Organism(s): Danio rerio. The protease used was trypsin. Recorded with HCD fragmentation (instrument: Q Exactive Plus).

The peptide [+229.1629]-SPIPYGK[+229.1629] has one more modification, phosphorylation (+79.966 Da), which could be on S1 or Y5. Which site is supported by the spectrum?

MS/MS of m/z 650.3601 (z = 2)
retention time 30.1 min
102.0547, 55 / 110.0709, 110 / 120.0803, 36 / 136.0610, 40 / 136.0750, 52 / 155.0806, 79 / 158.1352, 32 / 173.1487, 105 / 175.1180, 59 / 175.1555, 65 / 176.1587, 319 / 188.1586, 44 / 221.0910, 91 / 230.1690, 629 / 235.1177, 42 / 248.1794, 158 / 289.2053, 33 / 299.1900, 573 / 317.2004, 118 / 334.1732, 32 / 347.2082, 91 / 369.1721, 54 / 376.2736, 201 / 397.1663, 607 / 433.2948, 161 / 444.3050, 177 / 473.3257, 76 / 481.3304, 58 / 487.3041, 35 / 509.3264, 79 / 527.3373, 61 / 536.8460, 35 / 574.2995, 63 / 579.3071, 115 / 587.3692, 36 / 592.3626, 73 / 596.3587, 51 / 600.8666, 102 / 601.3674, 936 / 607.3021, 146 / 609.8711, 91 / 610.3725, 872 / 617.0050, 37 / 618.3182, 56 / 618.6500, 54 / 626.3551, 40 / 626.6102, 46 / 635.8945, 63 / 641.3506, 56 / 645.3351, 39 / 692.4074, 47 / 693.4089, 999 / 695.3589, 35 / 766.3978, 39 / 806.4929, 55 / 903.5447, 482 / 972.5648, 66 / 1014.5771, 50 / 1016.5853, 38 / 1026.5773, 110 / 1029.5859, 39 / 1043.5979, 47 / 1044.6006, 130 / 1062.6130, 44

Site = S1; peptide = [+229.1629]-S[+79.9663]PIPYGK[+229.1629]. A fit to b1 at 397.1663, y4 at 693.4089 and y6 at 903.5447 is obtained with S1 and not with Y5.

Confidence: secure, 99%
Fragment ions: Imm-Y = 136.0750, int YG = 221.0910, whole tag = 230.1690, y4^2 = 347.2082, a1 = 369.1721, y1 = 376.2736, b1 = 397.1663, y2 = 433.2948, b3-98 = 509.3264, a3 = 579.3071, y3 = 596.3587, prec-98^2 = 601.3674, b3 = 607.3021, prec-18^2 = 641.3506, y4 = 693.4089, y5 = 806.4929, y6 = 903.5447